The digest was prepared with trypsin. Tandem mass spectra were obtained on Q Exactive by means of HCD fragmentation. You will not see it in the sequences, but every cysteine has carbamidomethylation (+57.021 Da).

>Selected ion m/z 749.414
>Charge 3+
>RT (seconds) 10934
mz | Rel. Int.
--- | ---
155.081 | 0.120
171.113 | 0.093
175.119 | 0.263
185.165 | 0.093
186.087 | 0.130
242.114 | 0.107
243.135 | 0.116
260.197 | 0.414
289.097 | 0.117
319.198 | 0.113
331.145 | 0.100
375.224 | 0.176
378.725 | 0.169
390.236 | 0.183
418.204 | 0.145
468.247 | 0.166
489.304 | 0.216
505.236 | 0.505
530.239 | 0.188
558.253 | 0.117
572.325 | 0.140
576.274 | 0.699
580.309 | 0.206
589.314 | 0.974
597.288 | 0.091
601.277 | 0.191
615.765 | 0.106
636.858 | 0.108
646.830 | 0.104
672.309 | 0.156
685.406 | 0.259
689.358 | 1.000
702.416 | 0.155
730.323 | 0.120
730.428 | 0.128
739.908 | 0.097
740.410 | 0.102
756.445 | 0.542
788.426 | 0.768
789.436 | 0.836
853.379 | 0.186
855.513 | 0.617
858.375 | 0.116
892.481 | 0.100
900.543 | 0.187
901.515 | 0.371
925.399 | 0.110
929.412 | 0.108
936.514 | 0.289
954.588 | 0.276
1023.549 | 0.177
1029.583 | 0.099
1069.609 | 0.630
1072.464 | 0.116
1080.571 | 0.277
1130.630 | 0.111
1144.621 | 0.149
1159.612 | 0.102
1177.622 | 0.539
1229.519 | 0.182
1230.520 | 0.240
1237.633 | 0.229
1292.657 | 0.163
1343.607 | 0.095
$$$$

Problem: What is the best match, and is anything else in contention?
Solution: {"KMLAQLAVVDPGSFSNVVATAK": "99%"}

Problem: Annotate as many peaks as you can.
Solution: 319.198 = y3; 390.236 = y4; 489.304 = y5; 702.416 = y7; 936.514 = y9; 1023.549 = y10; 1080.571 = y11; 1177.622 = y12; 589.314 = y12++; 1292.657 = y13; 646.830 = y13++; 572.325 = b5; 685.406 = b6; 756.445 = b7; 378.725 = b7++; 855.513 = b8; 954.588 = b9; 1069.609 = b10; 1159.612 = y12-H2O; 580.309 = y12-H2O++; 155.081 = internal PG; 242.114 = internal PGS
Another precursor seems to contribute: AVCQAAEQANADLLVIASQDR (3+), giving 171.113 = b2; 175.119 = y1; 331.145 = b3; 418.204 = y3; 505.236 = y4; 530.239 = b5; 576.274 = y5; 601.277 = b6; 689.358 = y6; 730.323 = b7; 788.426 = y7; 858.375 = b8; 901.515 = y8; 929.412 = b9; 1229.519 = b12